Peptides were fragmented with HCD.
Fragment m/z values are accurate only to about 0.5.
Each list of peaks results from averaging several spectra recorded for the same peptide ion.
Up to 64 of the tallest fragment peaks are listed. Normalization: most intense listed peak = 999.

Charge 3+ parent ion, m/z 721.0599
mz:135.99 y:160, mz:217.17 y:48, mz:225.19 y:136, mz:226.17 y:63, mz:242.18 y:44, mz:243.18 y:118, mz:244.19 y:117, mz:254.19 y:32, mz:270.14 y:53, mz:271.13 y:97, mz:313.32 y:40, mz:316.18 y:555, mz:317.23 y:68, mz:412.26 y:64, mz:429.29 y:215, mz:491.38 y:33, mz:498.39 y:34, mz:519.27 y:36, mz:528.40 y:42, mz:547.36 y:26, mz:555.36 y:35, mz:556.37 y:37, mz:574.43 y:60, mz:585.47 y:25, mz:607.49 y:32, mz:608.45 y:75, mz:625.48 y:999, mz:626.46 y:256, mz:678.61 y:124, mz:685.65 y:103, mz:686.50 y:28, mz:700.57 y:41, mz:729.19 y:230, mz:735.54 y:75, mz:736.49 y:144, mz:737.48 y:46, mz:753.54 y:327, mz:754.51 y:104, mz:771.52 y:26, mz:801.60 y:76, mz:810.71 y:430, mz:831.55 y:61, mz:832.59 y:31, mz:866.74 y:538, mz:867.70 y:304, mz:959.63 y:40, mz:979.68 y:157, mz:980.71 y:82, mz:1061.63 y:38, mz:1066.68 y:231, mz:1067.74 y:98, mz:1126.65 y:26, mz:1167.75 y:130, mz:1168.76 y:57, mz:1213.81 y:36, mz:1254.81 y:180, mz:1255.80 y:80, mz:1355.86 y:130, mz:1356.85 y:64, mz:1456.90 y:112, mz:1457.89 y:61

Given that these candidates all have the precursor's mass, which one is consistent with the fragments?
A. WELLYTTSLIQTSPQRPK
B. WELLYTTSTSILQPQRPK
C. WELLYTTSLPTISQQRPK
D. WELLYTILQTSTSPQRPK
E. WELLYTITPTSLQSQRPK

Option: B; peptide: WELLYTTSTSILQPQRPK.

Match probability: 99%
Fragment annotation: 135.99 Imm-Y, 313.32 y5++, 316.18 b2, 429.29 b3, 528.40 y4, 607.49 y5-H2O, 608.45 y5-NH3, 625.48 y5, 626.46 y5 M+1, 678.61 y12++, 729.19 y13++, 735.54 y6-H2O, 736.49 y6-NH3, 737.48 y6-NH3 M+1, 753.54 y6, 754.51 y6 M+1, 801.60 y14-H2O++, 810.71 y14++, 866.74 y7, 867.70 y7 M+1, 959.63 b16++, 979.68 y8, 980.71 y8 M+1, 1066.68 y9, 1067.74 y9 M+1, 1167.75 y10, 1168.76 y10 M+1, 1254.81 y11, 1255.80 y11 M+1, 1355.86 y12, 1356.85 y12 M+1, 1456.90 y13, 1457.89 y13 M+1